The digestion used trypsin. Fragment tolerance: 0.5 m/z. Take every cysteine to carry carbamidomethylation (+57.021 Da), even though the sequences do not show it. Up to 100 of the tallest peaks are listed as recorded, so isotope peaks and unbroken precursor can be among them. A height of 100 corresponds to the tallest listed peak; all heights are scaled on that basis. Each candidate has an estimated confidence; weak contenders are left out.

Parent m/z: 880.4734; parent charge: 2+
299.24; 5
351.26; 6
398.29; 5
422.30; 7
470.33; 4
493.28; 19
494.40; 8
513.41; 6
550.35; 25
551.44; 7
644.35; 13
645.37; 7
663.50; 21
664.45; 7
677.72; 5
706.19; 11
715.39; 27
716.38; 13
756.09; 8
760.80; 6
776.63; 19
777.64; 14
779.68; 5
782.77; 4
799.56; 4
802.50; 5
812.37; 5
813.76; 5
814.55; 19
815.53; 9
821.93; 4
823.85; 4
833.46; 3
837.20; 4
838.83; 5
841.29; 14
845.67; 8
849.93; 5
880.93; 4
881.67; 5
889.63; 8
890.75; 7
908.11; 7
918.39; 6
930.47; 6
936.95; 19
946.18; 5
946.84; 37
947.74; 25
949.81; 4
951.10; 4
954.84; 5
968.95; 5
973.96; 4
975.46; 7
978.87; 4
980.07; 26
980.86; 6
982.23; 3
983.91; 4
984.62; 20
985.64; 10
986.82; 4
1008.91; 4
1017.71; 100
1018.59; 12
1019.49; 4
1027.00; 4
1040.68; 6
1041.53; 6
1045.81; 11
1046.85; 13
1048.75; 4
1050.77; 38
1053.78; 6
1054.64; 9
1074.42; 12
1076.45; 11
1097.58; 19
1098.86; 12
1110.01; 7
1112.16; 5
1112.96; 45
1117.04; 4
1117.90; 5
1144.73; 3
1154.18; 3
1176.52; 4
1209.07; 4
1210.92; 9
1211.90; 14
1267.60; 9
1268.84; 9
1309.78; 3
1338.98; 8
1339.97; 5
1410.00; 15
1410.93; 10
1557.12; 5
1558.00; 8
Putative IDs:
* (fo)-GNVVDMAVGIIIGAAFGK | 90%
Modified residues: formylation on the N-terminus
Formula: C79H130N20O23S
Theoretical neutral mass: 1758.9338 Da
Precursor mass error: -0.9 ppm
Explained intensity: 40%
Bond coverage: 13 of 17
Order not fixed by the main ion series: G1-V3, F16-K18
Peak annotations:
b3: 299.24
y3: 351.26
b4: 398.29
y4: 422.30
y5: 493.28
y5 M+1: 494.40
b5: 513.41
y6: 550.35
y6 M+1: 551.44
b6: 644.35
b6 M+1: 645.37
y7: 663.50
y7 M+1: 664.45
b7: 715.39
b7 M+1: 716.38
y8: 776.63
b8: 814.55
b8 M+1: 815.53
y9: 889.63
y10: 946.84
y10 M+1: 947.74
b10: 984.62
b10 M+1: 985.64
y11: 1045.81
b11: 1097.58
b12: 1210.92
b13: 1267.60
b14: 1338.98
b14 M+1: 1339.97
b15: 1410.00
b15 M+1: 1410.93